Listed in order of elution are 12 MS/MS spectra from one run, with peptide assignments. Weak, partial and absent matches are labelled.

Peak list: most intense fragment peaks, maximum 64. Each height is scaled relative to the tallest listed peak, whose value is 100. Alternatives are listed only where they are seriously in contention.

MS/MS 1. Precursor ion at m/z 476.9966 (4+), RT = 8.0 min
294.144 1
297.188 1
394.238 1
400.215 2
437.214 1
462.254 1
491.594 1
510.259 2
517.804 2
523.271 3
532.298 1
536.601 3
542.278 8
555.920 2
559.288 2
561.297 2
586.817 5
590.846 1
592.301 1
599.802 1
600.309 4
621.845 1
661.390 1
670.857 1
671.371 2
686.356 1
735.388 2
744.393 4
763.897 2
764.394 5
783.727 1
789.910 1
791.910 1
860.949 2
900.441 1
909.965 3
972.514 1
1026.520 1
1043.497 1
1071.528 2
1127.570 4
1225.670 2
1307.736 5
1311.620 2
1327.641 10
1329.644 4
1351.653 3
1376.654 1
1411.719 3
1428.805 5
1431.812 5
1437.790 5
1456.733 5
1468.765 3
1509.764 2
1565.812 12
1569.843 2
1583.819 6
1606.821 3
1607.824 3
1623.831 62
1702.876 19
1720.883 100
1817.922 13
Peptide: SPPPAKEAARTKEKEEH
Match probability: 99%
Next best: nothing close
Calculated monoisotopic mass: 1903.9752 Da; Bond coverage: 8 of 16; Taxon: Rattus norvegicus
Fragment assignments:
294.144 1 n/a
297.188 1 PAK internal
394.238 1 PPAK internal
400.215 2 y10^3
437.214 1 n/a
462.254 1 n/a
491.594 1 n/a
510.259 2 n/a
517.804 2 n/a
523.271 3 n/a
532.298 1 n/a
536.601 3 n/a
542.278 8 n/a
555.920 2 n/a
559.288 2 n/a
561.297 2 b6-17
586.817 5 n/a
590.846 1 n/a
592.301 1 n/a
599.802 1 y10^2
600.309 4 n/a
621.845 1 n/a
661.390 1 n/a
670.857 1 n/a
671.371 2 n/a
686.356 1 n/a
735.388 2 n/a
744.393 4 n/a
763.897 2 y13^2
764.394 5 n/a
783.727 1 n/a
789.910 1 n/a
791.910 1 n/a
860.949 2 y15^2
900.441 1 y7
909.965 3 n/a
972.514 1 n/a
1026.520 1 n/a
1043.497 1 n/a
1071.528 2 n/a
1127.570 4 y9
1225.670 2 n/a
1307.736 5 n/a
1311.620 2 n/a
1327.641 10 y11
1329.644 4 n/a
1351.653 3 n/a
1376.654 1 n/a
1411.719 3 n/a
1428.805 5 n/a
1431.812 5 n/a
1437.790 5 n/a
1456.733 5 n/a
1468.765 3 n/a
1509.764 2 y13-17
1565.812 12 n/a
1569.843 2 n/a
1583.819 6 n/a
1606.821 3 y14-17
1607.824 3 y14-17 isotope
1623.831 62 y14
1702.876 19 y15-18
1720.883 100 y15
1817.922 13 y16

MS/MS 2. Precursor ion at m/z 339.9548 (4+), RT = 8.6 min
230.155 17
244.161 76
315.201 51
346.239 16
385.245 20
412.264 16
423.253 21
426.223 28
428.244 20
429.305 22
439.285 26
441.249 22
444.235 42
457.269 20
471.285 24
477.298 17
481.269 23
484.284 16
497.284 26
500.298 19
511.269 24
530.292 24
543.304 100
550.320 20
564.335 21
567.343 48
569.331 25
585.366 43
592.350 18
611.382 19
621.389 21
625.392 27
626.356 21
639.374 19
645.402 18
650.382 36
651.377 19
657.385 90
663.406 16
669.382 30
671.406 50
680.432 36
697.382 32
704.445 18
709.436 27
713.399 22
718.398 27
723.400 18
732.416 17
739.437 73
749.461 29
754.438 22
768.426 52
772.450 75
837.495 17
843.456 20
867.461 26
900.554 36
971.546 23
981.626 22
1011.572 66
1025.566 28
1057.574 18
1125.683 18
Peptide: SKIQKTKVEAPK
Match probability: 99%
Next best: nothing close
Calculated monoisotopic mass: 1355.8136 Da; Bond coverage: 7 of 11; Taxon: Rattus norvegicus
Fragment assignments:
230.155 17 n/a
244.161 76 y2
315.201 51 y3
346.239 16 n/a
385.245 20 n/a
412.264 16 n/a
423.253 21 n/a
426.223 28 y4-18
428.244 20 KVEA internal
429.305 22 n/a
439.285 26 n/a
441.249 22 n/a
444.235 42 y4
457.269 20 b4
471.285 24 IQKT internal
477.298 17 n/a
481.269 23 n/a
484.284 16 n/a
497.284 26 n/a
500.298 19 n/a
511.269 24 n/a
530.292 24 n/a
543.304 100 y5
550.320 20 n/a
564.335 21 n/a
567.343 48 b5-18
569.331 25 n/a
585.366 43 b5
592.350 18 n/a
611.382 19 n/a
621.389 21 n/a
625.392 27 n/a
626.356 21 n/a
639.374 19 n/a
645.402 18 n/a
650.382 36 n/a
651.377 19 n/a
657.385 90 n/a
663.406 16 n/a
669.382 30 b6-17
671.406 50 y6
680.432 36 n/a
697.382 32 n/a
704.445 18 n/a
709.436 27 n/a
713.399 22 n/a
718.398 27 n/a
723.400 18 n/a
732.416 17 n/a
739.437 73 n/a
749.461 29 n/a
754.438 22 y7-18
768.426 52 n/a
772.450 75 y7
837.495 17 n/a
843.456 20 n/a
867.461 26 n/a
900.554 36 y8
971.546 23 n/a
981.626 22 n/a
1011.572 66 y9-17
1025.566 28 b9-17
1057.574 18 n/a
1125.683 18 n/a

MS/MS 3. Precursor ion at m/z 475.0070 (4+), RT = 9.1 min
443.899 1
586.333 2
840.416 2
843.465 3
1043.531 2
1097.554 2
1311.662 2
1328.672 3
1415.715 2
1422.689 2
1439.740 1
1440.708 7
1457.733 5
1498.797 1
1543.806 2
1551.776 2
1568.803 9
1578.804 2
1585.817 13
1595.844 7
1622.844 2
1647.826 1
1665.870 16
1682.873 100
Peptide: TIPKEERAEKEARRPS
Match probability: 90%
Next best: nothing close
Calculated monoisotopic mass: 1896.0177 Da; Bond coverage: 7 of 15; Taxon: Rattus norvegicus
Fragment assignments:
443.899 1 n/a
586.333 2 y5
840.416 2 n/a
843.465 3 y7
1043.531 2 y9
1097.554 2 n/a
1311.662 2 b11
1328.672 3 y11
1415.715 2 n/a
1422.689 2 n/a
1439.740 1 y12-18
1440.708 7 y12-17
1457.733 5 y12
1498.797 1 n/a
1543.806 2 n/a
1551.776 2 n/a
1568.803 9 y13-17
1578.804 2 n/a
1585.817 13 y13
1595.844 7 n/a
1622.844 2 n/a
1647.826 1 n/a
1665.870 16 y14-17
1682.873 100 y14

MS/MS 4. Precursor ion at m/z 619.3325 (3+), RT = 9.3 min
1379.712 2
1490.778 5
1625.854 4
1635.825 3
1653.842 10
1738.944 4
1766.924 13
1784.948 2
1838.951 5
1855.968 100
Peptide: [Acetyl]-ASQKRPSQRHGSKYLA
Match probability: 60%
Next best: nothing close
Fragment assignments:
1379.712 2 n/a
1490.778 5 b13
1625.854 4 a14
1635.825 3 b14-18
1653.842 10 b14
1738.944 4 a15
1766.924 13 b15
1784.948 2 n/a
1838.951 5 n/a
1855.968 100 prec

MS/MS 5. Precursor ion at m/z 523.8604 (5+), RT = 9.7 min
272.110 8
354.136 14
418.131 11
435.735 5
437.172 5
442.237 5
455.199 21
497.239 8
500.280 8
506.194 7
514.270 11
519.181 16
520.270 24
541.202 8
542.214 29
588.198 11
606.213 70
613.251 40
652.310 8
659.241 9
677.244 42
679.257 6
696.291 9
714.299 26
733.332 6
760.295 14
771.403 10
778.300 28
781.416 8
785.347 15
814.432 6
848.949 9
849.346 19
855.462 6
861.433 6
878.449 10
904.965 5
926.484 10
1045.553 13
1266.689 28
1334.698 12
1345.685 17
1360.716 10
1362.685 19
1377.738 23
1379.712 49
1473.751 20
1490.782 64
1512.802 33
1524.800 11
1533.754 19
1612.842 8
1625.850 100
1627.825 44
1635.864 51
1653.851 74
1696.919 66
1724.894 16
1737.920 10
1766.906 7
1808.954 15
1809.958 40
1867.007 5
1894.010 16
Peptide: [Acetyl]-ASQKRPSQRHGSKYLATASTM[Oxidation]DH
Match probability: 90%
Next best: nothing close
Calculated monoisotopic mass: 2614.2670 Da; Bond coverage: 9 of 22; Taxon: Rattus norvegicus
Fragment assignments:
272.110 8 n/a
354.136 14 y3-64
418.131 11 y3
435.735 5 n/a
437.172 5 n/a
442.237 5 n/a
455.199 21 n/a
497.239 8 n/a
500.280 8 n/a
506.194 7 n/a
514.270 11 n/a
519.181 16 y4
520.270 24 prec-18^5
541.202 8 n/a
542.214 29 y5-64
588.198 11 y5-18
606.213 70 y5
613.251 40 y6-64
652.310 8 n/a
659.241 9 y6-18
677.244 42 y6
679.257 6 n/a
696.291 9 n/a
714.299 26 y7-64
733.332 6 n/a
760.295 14 y7-18
771.403 10 n/a
778.300 28 y7
781.416 8 n/a
785.347 15 n/a
814.432 6 n/a
848.949 9 n/a
849.346 19 y8
855.462 6 n/a
861.433 6 n/a
878.449 10 n/a
904.965 5 n/a
926.484 10 n/a
1045.553 13 n/a
1266.689 28 n/a
1334.698 12 a12
1345.685 17 b12-17
1360.716 10 n/a
1362.685 19 b12
1377.738 23 n/a
1379.712 49 n/a
1473.751 20 b13-17
1490.782 64 b13
1512.802 33 n/a
1524.800 11 n/a
1533.754 19 n/a
1612.842 8 n/a
1625.850 100 a14
1627.825 44 n/a
1635.864 51 b14-18
1653.851 74 b14
1696.919 66 n/a
1724.894 16 n/a
1737.920 10 n/a
1766.906 7 b15
1808.954 15 n/a
1809.958 40 n/a
1867.007 5 n/a
1894.010 16 n/a

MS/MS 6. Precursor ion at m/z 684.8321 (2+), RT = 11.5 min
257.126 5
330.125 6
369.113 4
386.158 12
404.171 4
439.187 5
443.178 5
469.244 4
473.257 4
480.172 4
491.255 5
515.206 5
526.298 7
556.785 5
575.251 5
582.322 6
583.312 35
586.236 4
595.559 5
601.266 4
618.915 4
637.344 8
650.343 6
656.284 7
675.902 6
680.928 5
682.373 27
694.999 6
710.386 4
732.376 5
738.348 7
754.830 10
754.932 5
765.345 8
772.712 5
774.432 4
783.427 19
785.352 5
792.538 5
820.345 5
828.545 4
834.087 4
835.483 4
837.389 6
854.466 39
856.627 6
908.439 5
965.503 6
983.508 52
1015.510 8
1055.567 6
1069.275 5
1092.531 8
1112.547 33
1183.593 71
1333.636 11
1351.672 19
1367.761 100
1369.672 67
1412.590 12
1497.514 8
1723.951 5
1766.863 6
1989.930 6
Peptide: GQAEEATVGHIEK
Match probability: 99%
Next best: nothing close
Calculated monoisotopic mass: 1367.6681 Da; Bond coverage: 8 of 12; Taxon: Rattus norvegicus
Fragment assignments:
257.126 5 b3
330.125 6 AEE internal
369.113 4 n/a
386.158 12 b4
404.171 4 n/a
439.187 5 n/a
443.178 5 n/a
469.244 4 n/a
473.257 4 n/a
480.172 4 n/a
491.255 5 n/a
515.206 5 b5
526.298 7 y4
556.785 5 y10^2
575.251 5 n/a
582.322 6 n/a
583.312 35 y5
586.236 4 b6
595.559 5 n/a
601.266 4 n/a
618.915 4 n/a
637.344 8 n/a
650.343 6 n/a
656.284 7 n/a
675.902 6 n/a
680.928 5 n/a
682.373 27 y6
694.999 6 n/a
710.386 4 n/a
732.376 5 n/a
738.348 7 n/a
754.830 10 n/a
754.932 5 n/a
765.345 8 n/a
772.712 5 n/a
774.432 4 n/a
783.427 19 y7
785.352 5 n/a
792.538 5 n/a
820.345 5 n/a
828.545 4 n/a
834.087 4 n/a
835.483 4 n/a
837.389 6 n/a
854.466 39 y8
856.627 6 n/a
908.439 5 n/a
965.503 6 y9-18
983.508 52 y9
1015.510 8 n/a
1055.567 6 n/a
1069.275 5 n/a
1092.531 8 n/a
1112.547 33 y10
1183.593 71 y11
1333.636 11 n/a
1351.672 19 n/a
1367.761 100 n/a
1369.672 67 n/a
1412.590 12 n/a
1497.514 8 n/a
1723.951 5 n/a
1766.863 6 n/a
1989.930 6 n/a

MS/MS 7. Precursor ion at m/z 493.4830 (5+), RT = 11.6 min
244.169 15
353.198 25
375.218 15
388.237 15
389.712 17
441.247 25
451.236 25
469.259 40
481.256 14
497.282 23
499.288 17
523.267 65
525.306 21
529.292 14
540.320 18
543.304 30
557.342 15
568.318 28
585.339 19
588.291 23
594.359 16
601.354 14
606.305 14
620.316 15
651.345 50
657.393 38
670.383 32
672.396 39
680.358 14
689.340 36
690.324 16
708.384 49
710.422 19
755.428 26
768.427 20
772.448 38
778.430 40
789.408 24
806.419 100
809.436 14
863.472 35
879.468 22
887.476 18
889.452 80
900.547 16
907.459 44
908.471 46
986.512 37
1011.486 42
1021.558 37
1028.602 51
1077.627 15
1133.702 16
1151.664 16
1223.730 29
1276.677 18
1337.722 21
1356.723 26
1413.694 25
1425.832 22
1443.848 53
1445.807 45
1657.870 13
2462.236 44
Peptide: THRQPSVTISSKIQKTKVEAPK
Match probability: 90%
Next best: nothing close
Calculated monoisotopic mass: 2462.3969 Da; Bond coverage: 10 of 21; Taxon: Rattus norvegicus
Fragment assignments:
244.169 15 y2
353.198 25 n/a
375.218 15 n/a
388.237 15 n/a
389.712 17 n/a
441.247 25 n/a
451.236 25 n/a
469.259 40 n/a
481.256 14 n/a
497.282 23 n/a
499.288 17 n/a
523.267 65 b4
525.306 21 y5-18
529.292 14 n/a
540.320 18 n/a
543.304 30 y5
557.342 15 n/a
568.318 28 n/a
585.339 19 n/a
588.291 23 n/a
594.359 16 n/a
601.354 14 n/a
606.305 14 n/a
620.316 15 b5
651.345 50 n/a
657.393 38 n/a
670.383 32 y12-17^2
672.396 39 n/a
680.358 14 n/a
689.340 36 b6-18
690.324 16 b6-17
708.384 49 n/a
710.422 19 n/a
755.428 26 y7-17
768.427 20 n/a
772.448 38 y7
778.430 40 a7
789.408 24 b7-17
806.419 100 b7
809.436 14 n/a
863.472 35 n/a
879.468 22 a8
887.476 18 n/a
889.452 80 b8-18
900.547 16 y8
907.459 44 b8
908.471 46 b8 isotope
986.512 37 n/a
1011.486 42 n/a
1021.558 37 n/a
1028.602 51 y9
1077.627 15 n/a
1133.702 16 n/a
1151.664 16 n/a
1223.730 29 n/a
1276.677 18 n/a
1337.722 21 n/a
1356.723 26 n/a
1413.694 25 n/a
1425.832 22 y13-18
1443.848 53 y13
1445.807 45 n/a
1657.870 13 n/a
2462.236 44 n/a

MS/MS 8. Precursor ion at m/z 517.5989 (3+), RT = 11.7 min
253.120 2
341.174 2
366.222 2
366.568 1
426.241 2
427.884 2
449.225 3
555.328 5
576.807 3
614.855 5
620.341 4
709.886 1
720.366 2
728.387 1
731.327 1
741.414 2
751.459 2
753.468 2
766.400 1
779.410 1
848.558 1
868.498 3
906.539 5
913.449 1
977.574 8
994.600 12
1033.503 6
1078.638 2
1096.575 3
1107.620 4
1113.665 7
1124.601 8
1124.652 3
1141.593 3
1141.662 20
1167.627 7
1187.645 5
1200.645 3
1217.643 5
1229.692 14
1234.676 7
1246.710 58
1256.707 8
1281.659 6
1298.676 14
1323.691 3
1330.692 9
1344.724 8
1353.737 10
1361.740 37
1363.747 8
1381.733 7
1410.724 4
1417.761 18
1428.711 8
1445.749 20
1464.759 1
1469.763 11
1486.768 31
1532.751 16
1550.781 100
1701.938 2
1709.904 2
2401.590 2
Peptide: [Acetyl]-M[Oxidation]DPKDRKKIQFS
Match probability: 90%
Next best: nothing close
Calculated monoisotopic mass: 1549.7923 Da; Bond coverage: 5 of 11; Taxon: Rattus norvegicus
Fragment assignments:
253.120 2 y2
341.174 2 DPK internal
366.222 2 n/a
366.568 1 n/a
426.241 2 n/a
427.884 2 n/a
449.225 3 n/a
555.328 5 n/a
576.807 3 b9-18^2
614.855 5 y10-18^2
620.341 4 n/a
709.886 1 n/a
720.366 2 n/a
728.387 1 n/a
731.327 1 n/a
741.414 2 n/a
751.459 2 n/a
753.468 2 PKDRKK internal
766.400 1 n/a
779.410 1 n/a
848.558 1 n/a
868.498 3 n/a
906.539 5 y7
913.449 1 n/a
977.574 8 n/a
994.600 12 n/a
1033.503 6 n/a
1078.638 2 n/a
1096.575 3 n/a
1107.620 4 n/a
1113.665 7 n/a
1124.601 8 n/a
1124.652 3 n/a
1141.593 3 n/a
1141.662 20 n/a
1167.627 7 n/a
1187.645 5 n/a
1200.645 3 n/a
1217.643 5 n/a
1229.692 14 y10-17
1234.676 7 b10-64
1246.710 58 y10
1256.707 8 n/a
1281.659 6 b10-17
1298.676 14 b10
1323.691 3 n/a
1330.692 9 n/a
1344.724 8 y11-17
1353.737 10 n/a
1361.740 37 y11
1363.747 8 n/a
1381.733 7 b11-64
1410.724 4 n/a
1417.761 18 a11
1428.711 8 b11-17
1445.749 20 b11
1464.759 1 n/a
1469.763 11 n/a
1486.768 31 n/a
1532.751 16 n/a
1550.781 100 prec
1701.938 2 n/a
1709.904 2 n/a
2401.590 2 n/a

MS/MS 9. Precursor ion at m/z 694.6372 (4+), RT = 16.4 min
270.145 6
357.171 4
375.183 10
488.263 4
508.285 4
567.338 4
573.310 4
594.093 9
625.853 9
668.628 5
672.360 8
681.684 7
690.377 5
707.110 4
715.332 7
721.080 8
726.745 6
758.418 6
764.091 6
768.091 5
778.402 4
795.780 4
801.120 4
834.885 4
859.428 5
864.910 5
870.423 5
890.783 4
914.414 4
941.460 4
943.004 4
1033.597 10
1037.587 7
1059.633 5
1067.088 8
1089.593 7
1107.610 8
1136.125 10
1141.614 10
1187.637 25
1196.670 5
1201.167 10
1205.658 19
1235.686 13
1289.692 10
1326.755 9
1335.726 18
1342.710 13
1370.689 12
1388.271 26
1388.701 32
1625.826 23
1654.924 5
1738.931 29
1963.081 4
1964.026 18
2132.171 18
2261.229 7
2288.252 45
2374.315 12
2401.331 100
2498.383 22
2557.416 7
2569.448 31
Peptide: RAWPLPRRGDHPWIPKPVQIPATS
Match probability: 90%
Next best: nothing close
Calculated monoisotopic mass: 2774.5245 Da; Bond coverage: 11 of 23; Taxon: Rattus norvegicus
Fragment assignments:
270.145 6 PAT internal
357.171 4 y4-18
375.183 10 y4
488.263 4 y5
508.285 4 n/a
567.338 4 y11-17^2
573.310 4 n/a
594.093 9 n/a
625.853 9 n/a
668.628 5 n/a
672.360 8 n/a
681.684 7 n/a
690.377 5 prec-17^4
707.110 4 n/a
715.332 7 n/a
721.080 8 n/a
726.745 6 n/a
758.418 6 n/a
764.091 6 n/a
768.091 5 n/a
778.402 4 n/a
795.780 4 n/a
801.120 4 b20^3
834.885 4 n/a
859.428 5 n/a
864.910 5 n/a
870.423 5 n/a
890.783 4 n/a
914.414 4 n/a
941.460 4 n/a
943.004 4 n/a
1033.597 10 b8
1037.587 7 y10
1059.633 5 n/a
1067.088 8 n/a
1089.593 7 n/a
1107.610 8 n/a
1136.125 10 b19-17^2
1141.614 10 n/a
1187.637 25 b10-18
1196.670 5 n/a
1201.167 10 b20^2
1205.658 19 b10
1235.686 13 n/a
1289.692 10 n/a
1326.755 9 b23-18^2
1335.726 18 b23^2
1342.710 13 b11
1370.689 12 n/a
1388.271 26 prec^2
1388.701 32 n/a
1625.826 23 b13
1654.924 5 n/a
1738.931 29 b14
1963.081 4 n/a
1964.026 18 b16
2132.171 18 n/a
2261.229 7 n/a
2288.252 45 b19
2374.315 12 n/a
2401.331 100 b20
2498.383 22 b21
2557.416 7 n/a
2569.448 31 b22

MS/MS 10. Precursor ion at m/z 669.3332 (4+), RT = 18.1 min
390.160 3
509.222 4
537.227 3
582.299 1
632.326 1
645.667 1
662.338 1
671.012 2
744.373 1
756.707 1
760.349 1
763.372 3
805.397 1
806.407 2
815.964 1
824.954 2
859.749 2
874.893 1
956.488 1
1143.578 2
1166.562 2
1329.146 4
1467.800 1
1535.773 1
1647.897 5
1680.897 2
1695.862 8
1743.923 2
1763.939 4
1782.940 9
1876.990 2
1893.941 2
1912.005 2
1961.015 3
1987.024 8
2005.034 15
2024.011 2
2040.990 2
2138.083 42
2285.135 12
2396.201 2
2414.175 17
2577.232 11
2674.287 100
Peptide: PYEFPEESPIEQLEERRQRLE
Match probability: 90%
Next best: nothing close
Calculated monoisotopic mass: 2673.3035 Da; Bond coverage: 8 of 20; Taxon: Rattus norvegicus
Fragment assignments:
390.160 3 b3
509.222 4 n/a
537.227 3 b4
582.299 1 n/a
632.326 1 n/a
645.667 1 n/a
662.338 1 n/a
671.012 2 n/a
744.373 1 n/a
756.707 1 n/a
760.349 1 n/a
763.372 3 n/a
805.397 1 b19^3
806.407 2 n/a
815.964 1 n/a
824.954 2 n/a
859.749 2 y20^3
874.893 1 n/a
956.488 1 y15^2
1143.578 2 n/a
1166.562 2 n/a
1329.146 4 n/a
1467.800 1 y11-18
1535.773 1 n/a
1647.897 5 n/a
1680.897 2 n/a
1695.862 8 y13
1743.923 2 n/a
1763.939 4 n/a
1782.940 9 y14
1876.990 2 n/a
1893.941 2 y15-18
1912.005 2 y15
1961.015 3 n/a
1987.024 8 n/a
2005.034 15 n/a
2024.011 2 y16-17
2040.990 2 y16
2138.083 42 y17
2285.135 12 y18
2396.201 2 b19-18
2414.175 17 b19
2577.232 11 y20
2674.287 100 prec

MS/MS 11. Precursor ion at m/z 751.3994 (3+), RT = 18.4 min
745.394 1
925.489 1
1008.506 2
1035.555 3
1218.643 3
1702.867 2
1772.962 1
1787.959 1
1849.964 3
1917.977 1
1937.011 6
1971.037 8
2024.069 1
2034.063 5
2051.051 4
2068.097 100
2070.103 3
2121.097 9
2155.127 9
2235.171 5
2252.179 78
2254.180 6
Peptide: PSPPSPIEKTPLGERSVNFSL
Match probability: 90%
Next best: nothing close
Calculated monoisotopic mass: 2251.1848 Da; Bond coverage: 8 of 20; Taxon: Rattus norvegicus
Fragment assignments:
745.394 1 prec-18^3
925.489 1 n/a
1008.506 2 y9
1035.555 3 n/a
1218.643 3 y11
1702.867 2 n/a
1772.962 1 b17
1787.959 1 n/a
1849.964 3 n/a
1917.977 1 n/a
1937.011 6 n/a
1971.037 8 y18
2024.069 1 n/a
2034.063 5 b19
2051.051 4 y19-17
2068.097 100 y19
2070.103 3 n/a
2121.097 9 b20
2155.127 9 y20
2235.171 5 n/a
2252.179 78 prec
2254.180 6 n/a

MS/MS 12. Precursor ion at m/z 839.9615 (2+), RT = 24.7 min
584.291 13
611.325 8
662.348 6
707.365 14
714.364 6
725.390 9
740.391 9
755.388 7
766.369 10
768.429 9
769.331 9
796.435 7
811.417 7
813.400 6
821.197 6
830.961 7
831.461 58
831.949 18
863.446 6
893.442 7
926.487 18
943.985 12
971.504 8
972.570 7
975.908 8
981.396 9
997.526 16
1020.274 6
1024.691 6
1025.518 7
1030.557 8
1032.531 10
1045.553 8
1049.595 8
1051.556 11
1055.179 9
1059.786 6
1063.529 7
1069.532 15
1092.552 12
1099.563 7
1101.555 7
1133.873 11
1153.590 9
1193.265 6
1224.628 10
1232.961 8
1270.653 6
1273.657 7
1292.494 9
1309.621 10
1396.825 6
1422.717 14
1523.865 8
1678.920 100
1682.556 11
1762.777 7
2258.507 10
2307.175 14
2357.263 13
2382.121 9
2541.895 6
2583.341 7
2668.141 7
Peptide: QKVVAGVASALAHKYH
Match probability: 99%
Next best: nothing close
Calculated monoisotopic mass: 1677.9315 Da; Bond coverage: 8 of 15
Fragment assignments:
584.291 13 y4
611.325 8 n/a
662.348 6 y13^2
707.365 14 n/a
714.364 6 n/a
725.390 9 n/a
740.391 9 n/a
755.388 7 n/a
766.369 10 n/a
768.429 9 y6
769.331 9 n/a
796.435 7 n/a
811.417 7 n/a
813.400 6 n/a
821.197 6 n/a
830.961 7 prec-18^2
831.461 58 prec-17^2
831.949 18 prec-17^2 isotope
863.446 6 n/a
893.442 7 n/a
926.487 18 y8
943.985 12 n/a
971.504 8 n/a
972.570 7 n/a
975.908 8 n/a
981.396 9 n/a
997.526 16 y9
1020.274 6 n/a
1024.691 6 n/a
1025.518 7 n/a
1030.557 8 n/a
1032.531 10 n/a
1045.553 8 n/a
1049.595 8 n/a
1051.556 11 n/a
1055.179 9 n/a
1059.786 6 n/a
1063.529 7 n/a
1069.532 15 n/a
1092.552 12 n/a
1099.563 7 n/a
1101.555 7 n/a
1133.873 11 n/a
1153.590 9 y11
1193.265 6 n/a
1224.628 10 y12
1232.961 8 n/a
1270.653 6 n/a
1273.657 7 n/a
1292.494 9 n/a
1309.621 10 n/a
1396.825 6 n/a
1422.717 14 n/a
1523.865 8 b15
1678.920 100 prec
1682.556 11 n/a
1762.777 7 n/a
2258.507 10 n/a
2307.175 14 n/a
2357.263 13 n/a
2382.121 9 n/a
2541.895 6 n/a
2583.341 7 n/a
2668.141 7 n/a

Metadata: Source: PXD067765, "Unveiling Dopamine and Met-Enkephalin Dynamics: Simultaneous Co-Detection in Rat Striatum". Organism of origin: Rattus norvegicus. Fast-scan cyclic voltammetry at carbon microelectrodes was used to co-detect dopamine and met-enkephalin release in rat striatal slices under electrical stimulation of varying parameters. Peptides released from slices were captured on C18 microbeads and analysed by mass spectrometry to validate the enkephalin signals. Sample conditions: material: striatal slice releasate; extract: C18 microbead capture. Peptides analyzed as is, no protease digest. Tandem mass spectra were obtained on timsTOF Pro 2.